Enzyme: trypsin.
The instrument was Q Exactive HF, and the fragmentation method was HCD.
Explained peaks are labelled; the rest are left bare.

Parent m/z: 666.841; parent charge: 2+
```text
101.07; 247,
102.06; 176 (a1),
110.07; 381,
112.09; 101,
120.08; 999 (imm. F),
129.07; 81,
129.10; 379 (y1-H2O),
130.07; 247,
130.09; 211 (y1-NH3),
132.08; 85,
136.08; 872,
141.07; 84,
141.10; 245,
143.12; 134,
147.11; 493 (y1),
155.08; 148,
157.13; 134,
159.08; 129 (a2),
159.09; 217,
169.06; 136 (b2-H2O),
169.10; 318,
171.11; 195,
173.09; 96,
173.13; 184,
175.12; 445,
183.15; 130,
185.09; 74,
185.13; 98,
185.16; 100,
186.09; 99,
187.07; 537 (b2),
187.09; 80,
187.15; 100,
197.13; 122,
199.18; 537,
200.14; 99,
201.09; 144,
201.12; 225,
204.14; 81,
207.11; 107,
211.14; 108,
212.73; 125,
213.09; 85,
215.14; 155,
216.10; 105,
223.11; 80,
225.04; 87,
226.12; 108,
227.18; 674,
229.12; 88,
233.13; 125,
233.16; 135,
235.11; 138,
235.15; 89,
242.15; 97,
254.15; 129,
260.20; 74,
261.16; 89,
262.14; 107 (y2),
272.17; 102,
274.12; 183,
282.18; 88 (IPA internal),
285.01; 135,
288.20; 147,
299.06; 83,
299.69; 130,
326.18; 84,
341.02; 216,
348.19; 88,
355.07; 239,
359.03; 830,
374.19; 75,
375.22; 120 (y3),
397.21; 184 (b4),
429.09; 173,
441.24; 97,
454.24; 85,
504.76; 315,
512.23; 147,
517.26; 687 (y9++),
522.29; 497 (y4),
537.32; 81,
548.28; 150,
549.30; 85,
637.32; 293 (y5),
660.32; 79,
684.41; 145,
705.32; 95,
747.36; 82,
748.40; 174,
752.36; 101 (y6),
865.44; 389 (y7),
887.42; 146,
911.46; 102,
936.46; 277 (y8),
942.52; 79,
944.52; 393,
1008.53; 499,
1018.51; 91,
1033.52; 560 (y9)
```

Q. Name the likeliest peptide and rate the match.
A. EGIPALDN[+0.9840]FLDK
Confidence in the match: firm, 99%

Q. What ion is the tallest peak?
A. Identity of m/z 120.08: imm. F - the immonium ion of phenylalanine.

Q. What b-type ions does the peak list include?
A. b2 and b4.

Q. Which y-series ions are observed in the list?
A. y1, y2, y3, y4, y5, y6, y7, y8 and y9.